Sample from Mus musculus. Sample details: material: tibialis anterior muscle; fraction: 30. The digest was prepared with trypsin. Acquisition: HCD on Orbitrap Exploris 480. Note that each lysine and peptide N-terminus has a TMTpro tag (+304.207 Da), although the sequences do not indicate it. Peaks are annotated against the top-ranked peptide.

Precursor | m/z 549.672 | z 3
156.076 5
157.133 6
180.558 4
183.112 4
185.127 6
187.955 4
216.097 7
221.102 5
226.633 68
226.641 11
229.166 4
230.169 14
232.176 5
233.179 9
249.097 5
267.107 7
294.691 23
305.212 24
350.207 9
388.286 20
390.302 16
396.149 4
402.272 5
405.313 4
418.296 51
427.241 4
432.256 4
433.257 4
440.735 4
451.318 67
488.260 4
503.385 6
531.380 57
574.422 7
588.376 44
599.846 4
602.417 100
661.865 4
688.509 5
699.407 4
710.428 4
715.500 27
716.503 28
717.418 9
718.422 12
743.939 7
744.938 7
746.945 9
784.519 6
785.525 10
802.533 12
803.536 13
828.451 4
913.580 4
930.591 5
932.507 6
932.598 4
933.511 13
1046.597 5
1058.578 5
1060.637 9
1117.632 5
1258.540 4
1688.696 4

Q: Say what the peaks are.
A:
m/z 451.318: y1 +K
m/z 588.376: y2 +H
m/z 294.691: y2^2+
m/z 717.418: y3 +E
m/z 932.507: y5 +SQ
m/z 418.296: b1 +L
m/z 531.380: b2 +L
m/z 602.417: b3 +A
m/z 715.500: b4 +L
m/z 802.533: b5 +S
m/z 930.591: b6 +Q
m/z 699.407: y3-H2O
m/z 350.207: y3-H2O^2+
m/z 828.451: y4-NH3
m/z 784.519: b5-H2O
m/z 390.302: a1
m/z 503.385: a2
m/z 574.422: a3
m/z 157.133: LA-CO internal
m/z 185.127: LA internal
m/z 216.097: SQ internal
m/z 249.097: EH-H2O internal
m/z 267.107: EH internal
m/z 305.212: tag ion

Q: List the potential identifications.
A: LLALSQEHK
Assignment confidence: 0.99

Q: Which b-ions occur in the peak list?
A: b1, b2, b3, b4, b5 and b6.